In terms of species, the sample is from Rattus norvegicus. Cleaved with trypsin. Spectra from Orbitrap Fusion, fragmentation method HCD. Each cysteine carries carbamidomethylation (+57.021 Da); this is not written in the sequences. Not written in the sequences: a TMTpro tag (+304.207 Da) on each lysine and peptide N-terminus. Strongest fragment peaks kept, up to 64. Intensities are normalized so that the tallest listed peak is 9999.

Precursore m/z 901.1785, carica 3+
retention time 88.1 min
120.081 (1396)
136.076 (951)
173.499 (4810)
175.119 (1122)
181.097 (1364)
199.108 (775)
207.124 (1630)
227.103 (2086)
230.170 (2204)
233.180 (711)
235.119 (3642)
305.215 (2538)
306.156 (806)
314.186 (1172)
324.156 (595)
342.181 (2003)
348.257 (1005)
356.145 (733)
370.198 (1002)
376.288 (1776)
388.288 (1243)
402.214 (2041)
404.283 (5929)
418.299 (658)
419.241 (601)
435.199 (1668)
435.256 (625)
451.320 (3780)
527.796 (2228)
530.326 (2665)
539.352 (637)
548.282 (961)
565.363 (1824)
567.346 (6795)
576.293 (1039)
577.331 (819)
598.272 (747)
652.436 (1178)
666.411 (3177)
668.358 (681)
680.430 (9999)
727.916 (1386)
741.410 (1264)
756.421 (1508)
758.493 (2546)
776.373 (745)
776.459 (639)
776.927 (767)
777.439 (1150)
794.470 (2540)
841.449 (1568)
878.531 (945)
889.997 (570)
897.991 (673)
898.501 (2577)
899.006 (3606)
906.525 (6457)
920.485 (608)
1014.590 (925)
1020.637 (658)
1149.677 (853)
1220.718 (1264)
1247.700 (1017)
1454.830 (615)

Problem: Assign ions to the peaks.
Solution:
120.081: imm(F)
136.076: imm(Y)
199.108: int. PE-CO
207.124: int. PH-CO
227.103: int. PE
235.119: int. PH
305.215: tag ion
306.156: int. PHA
324.156: int. PEP
342.181: int. PPF
376.288: a1+
404.283: b1+
435.199: int. PHAE
451.320: y1+
539.352: a2+
548.282: int. PHAEL
565.363: y2+
567.346: b2+
576.293: int. PPFPH
652.436: a3+
666.411: y3+
680.430: b3+
727.916: y10++
741.410: b10++
776.459: y4-H2O+
776.927: b11++
777.439: y4-NH3+
794.470: y4+
841.449: b12++
878.531: a5+
889.997: y13-NH3++
897.991: b13++
898.501: y13++
899.006: y13++ isotope
906.525: b5+
1020.637: y6+
1149.677: y7+
1220.718: y8+
1247.700: b8+
1454.830: y10+

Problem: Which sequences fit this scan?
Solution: VYLPEPPFPHAELIQTNK (high)